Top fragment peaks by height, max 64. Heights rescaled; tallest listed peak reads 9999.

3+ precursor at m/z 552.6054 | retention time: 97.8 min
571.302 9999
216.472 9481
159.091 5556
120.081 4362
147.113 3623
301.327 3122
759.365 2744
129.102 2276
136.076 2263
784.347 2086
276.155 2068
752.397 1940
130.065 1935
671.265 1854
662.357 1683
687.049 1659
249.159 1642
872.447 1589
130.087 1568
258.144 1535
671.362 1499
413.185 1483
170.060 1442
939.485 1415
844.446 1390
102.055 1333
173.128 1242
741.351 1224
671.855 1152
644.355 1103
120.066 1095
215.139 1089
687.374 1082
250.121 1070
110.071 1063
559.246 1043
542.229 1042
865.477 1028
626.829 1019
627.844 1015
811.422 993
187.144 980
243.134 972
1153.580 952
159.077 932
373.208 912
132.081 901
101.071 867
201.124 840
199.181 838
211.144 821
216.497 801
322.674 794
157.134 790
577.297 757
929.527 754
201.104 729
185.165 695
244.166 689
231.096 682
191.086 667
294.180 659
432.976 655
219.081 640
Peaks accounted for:
mz,ion
102.055,imm E
129.102,y1-18
130.087,y1-17
136.076,imm Y
147.113,y1
250.121,y2
413.185,y3
542.229,y4
559.246,b5
671.265,y5
741.351,b7-18
759.365,b7
784.347,y6
844.446,a8
872.447,b8
Peptide call: DTDRALSLLEEYCK, 99%
Modified residues: none
Mass error: +4.3 ppm
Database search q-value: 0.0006
Source protein: Isoform 7 of Disks large homolog 2 (Dlg2, Q91XM9-7)
Residues: 7-20
Organism: Mus musculus
Observed mass: 1654.794 Da

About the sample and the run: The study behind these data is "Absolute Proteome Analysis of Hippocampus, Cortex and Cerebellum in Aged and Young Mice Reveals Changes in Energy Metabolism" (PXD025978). The analysed material came from Mus musculus. The protease here was trypsin. Mass spectrometer: Q Exactive HF. Fragmentation method: HCD.